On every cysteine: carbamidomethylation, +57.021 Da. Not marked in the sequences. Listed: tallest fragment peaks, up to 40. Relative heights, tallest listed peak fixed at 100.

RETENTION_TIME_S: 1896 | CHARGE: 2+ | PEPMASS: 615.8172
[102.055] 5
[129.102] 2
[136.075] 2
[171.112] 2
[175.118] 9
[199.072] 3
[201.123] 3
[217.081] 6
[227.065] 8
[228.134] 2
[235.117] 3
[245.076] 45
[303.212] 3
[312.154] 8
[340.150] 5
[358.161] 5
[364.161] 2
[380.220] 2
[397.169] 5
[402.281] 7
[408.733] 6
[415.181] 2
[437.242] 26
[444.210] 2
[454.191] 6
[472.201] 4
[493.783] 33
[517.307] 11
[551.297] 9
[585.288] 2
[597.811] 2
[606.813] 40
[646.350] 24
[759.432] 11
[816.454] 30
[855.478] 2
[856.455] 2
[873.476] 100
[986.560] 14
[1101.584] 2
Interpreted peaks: {"y8": 873.476, "b2": 245.076, "precursor-H2O²⁺": 606.813, "y9²⁺": 493.783, "y7": 816.454, "y8²⁺": 437.242, "y5": 646.350, "y9": 986.560, "y6": 759.432, "y4": 517.307, "y10²⁺": 551.297, "y1": 175.118, "b2-H2O": 227.065, "y3": 402.281, "b5-H2O": 454.191, "y7²⁺": 408.733, "a2": 217.081, "b3-H2O": 340.150, "b3": 358.161, "a1": 102.055, "b4-H2O": 397.169, "b5": 472.201, "y2": 303.212, "b4": 415.181, "b6": 585.288, "y10": 1101.584, "y6²⁺": 380.220, "a5": 444.210, "int(IGG)": 228.134, "y8-NH3": 856.455, "int(IG)": 171.112}
Peptide matches:
  EDIGGLEDVKR: 99%
Formula: C51H87N15O20
Precursor mass error: -4.3 ppm
Intensity explained: 94%
Stretches of unproven order: none

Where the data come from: Species sampled: Homo sapiens. Fragmentation was carried out by HCD.